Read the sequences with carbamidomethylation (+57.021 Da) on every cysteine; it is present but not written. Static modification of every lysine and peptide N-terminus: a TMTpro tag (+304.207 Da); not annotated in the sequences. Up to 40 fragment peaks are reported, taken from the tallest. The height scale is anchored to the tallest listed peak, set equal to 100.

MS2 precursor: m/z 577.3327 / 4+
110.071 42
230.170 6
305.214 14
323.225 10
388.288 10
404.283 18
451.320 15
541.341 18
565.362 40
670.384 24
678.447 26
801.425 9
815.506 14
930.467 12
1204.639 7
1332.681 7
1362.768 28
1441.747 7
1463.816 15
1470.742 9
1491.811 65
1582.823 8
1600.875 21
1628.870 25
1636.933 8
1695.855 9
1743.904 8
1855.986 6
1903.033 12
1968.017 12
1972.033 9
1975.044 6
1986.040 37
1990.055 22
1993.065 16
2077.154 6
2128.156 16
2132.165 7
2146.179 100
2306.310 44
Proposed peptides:
1) VHEMEKEHLNK, 0.99
Chemical formula: C83[13C]21H171N21[15N]6O28S | Matched intensity: 59% | Bond coverage: 10 of 10 | From protein: Kinesin-1 heavy chain (Kif5b, Q2PQA9) | Location: 680-690 | Protein's organism: Rattus norvegicus | Neutral mass: 2305.302 Da
Ion assignments:
ion	m/z
imm(H)	110.071
cleaved tag	305.214
b1	404.283
y1	451.320
b2	541.341
y2	565.362
b3	670.384
y3	678.447
b4	801.425
y4	815.506
b5	930.467
b6	1362.768
a7	1463.816
b7	1491.811
a8	1600.875
b8	1628.870
y8	1636.933
b10	1855.986
y10	1903.033
parent	2306.310

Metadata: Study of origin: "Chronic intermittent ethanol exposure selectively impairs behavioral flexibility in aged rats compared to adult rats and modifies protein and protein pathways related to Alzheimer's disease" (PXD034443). Sample: Rattus norvegicus. Recorded for this sample: material: hippocampus; time: aged (70 weeks old at start); tmt mix: ethanol gavage and water gavage rats; fraction: 3. The protease used was trypsin. MS instrument: Q Exactive HF.